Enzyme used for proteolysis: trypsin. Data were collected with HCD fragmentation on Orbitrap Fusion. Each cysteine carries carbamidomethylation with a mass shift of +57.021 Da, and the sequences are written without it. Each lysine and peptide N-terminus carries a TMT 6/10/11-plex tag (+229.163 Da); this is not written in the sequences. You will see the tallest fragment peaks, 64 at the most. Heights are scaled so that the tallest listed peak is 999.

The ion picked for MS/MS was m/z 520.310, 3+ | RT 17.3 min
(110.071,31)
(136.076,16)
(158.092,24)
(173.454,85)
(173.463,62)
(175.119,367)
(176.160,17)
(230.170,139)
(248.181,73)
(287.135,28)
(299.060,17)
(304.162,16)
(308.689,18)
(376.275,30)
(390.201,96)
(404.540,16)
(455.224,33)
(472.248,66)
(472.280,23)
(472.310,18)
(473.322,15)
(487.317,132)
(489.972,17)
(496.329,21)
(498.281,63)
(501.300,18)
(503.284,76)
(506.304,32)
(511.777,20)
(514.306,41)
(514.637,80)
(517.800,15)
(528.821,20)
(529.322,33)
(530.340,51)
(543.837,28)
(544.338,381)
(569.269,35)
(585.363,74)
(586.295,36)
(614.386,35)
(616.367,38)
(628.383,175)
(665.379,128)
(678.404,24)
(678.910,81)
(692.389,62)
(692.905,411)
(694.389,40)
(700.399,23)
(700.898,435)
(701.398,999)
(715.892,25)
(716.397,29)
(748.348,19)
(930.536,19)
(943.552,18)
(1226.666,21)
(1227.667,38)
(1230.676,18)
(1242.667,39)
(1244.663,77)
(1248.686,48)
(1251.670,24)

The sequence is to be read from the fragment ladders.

Precursor m/z 520.310 at 3+ works out to 1557.908 Da neutral mass.

y series, C-terminal end first, starting from the mass of water plus a proton (19.018):
y1 175.119: +156.101 = R
y2 304.162: +129.043 = E
y4 472.248: +168.086 = tentatively A + P, order unknown
y5 586.295: +114.047 = N
y6 943.552: +357.257 = K(+229.16)
MH+ exceeds the last y ion by 615.36, corresponding to a gap (residues unknown)

For the b series, read from the N-terminus and start from a proton (1.007):
b1 390.201: +389.194 = C(+57.02) with the terminal +229.16
b2 503.284: +113.083 = L/I
b3 616.367: +113.083 = L/I

Partial sequence: CLLKN[168.086]ER. Any L could be I.

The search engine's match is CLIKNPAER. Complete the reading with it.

The gap of 168.086 is PA, calculated 168.090.
Its calculated mass is 1557.907 Da, and the precursor gives 1557.908.

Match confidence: 99%
Fragment matches:
  175.119 y1
  304.162 y2
  472.248 y4
  586.295 y5
  943.552 y6
  472.280 y6(2+)
  528.821 y7(2+)
  585.363 y8(2+)
  390.201 b1
  503.284 b2
  616.367 b3
  487.317 b4(2+)
  544.338 b5(2+)
  628.383 b7(2+)
  692.905 b8(2+)
  158.092 y1-NH3
  287.135 y2-NH3
  455.224 y4-NH3
  569.269 y5-NH3
  514.306 p-H2O(3+)
  514.637 p-NH3(3+)
  472.310 int(KN)
  230.170 cleaved tag